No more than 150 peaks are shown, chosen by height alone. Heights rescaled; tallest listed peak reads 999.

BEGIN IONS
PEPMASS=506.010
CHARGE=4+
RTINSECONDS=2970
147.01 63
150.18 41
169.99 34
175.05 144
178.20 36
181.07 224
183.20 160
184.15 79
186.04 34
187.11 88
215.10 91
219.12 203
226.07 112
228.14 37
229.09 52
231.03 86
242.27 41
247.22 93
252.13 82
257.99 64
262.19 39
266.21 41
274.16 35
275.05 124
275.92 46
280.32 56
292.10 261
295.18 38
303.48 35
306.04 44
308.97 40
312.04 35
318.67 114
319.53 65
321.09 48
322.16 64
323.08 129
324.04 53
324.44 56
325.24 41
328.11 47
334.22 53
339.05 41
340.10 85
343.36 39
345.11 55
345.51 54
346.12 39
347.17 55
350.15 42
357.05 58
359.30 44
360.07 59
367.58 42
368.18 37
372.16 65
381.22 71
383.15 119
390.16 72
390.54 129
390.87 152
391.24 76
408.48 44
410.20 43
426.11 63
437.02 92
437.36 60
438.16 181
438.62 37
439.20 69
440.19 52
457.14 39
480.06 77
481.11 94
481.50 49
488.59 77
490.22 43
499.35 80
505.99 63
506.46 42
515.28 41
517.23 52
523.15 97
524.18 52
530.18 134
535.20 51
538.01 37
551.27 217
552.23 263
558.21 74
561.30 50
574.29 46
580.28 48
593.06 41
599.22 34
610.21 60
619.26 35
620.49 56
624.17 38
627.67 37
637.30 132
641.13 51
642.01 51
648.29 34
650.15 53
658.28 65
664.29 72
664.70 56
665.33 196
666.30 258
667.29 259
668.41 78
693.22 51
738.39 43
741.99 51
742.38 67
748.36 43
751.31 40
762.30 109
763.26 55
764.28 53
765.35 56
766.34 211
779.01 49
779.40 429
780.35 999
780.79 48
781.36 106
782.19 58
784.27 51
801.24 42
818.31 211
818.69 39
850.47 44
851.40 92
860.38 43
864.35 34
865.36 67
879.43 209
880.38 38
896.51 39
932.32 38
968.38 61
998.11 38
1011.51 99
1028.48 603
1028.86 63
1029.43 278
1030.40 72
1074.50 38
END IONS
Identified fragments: {"175.05": "y1", "312.04": "y2", "383.15": "y3", "530.18": "y4", "658.28": "y5", "818.31": "y6", "1028.48": "y8", "292.10": "b2", "391.24": "b3", "637.30": "b5", "751.31": "b6", "275.05": "b2-NH3"}
Top candidate: YQVFVNNKPIC[Carbamidomethyl]QFAHR
Match confidence: confident
Monoisotopic mass: 2020.0101 Da
Share of listed intensity explained: 15%
Measured neutral mass: 2020.011 Da
Termini: one end was not made by the enzyme

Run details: The protein sample was treated with trypsin for digestion. Fragmentation was done with HCD. MS2 resolution: low (0.5 m/z tolerance).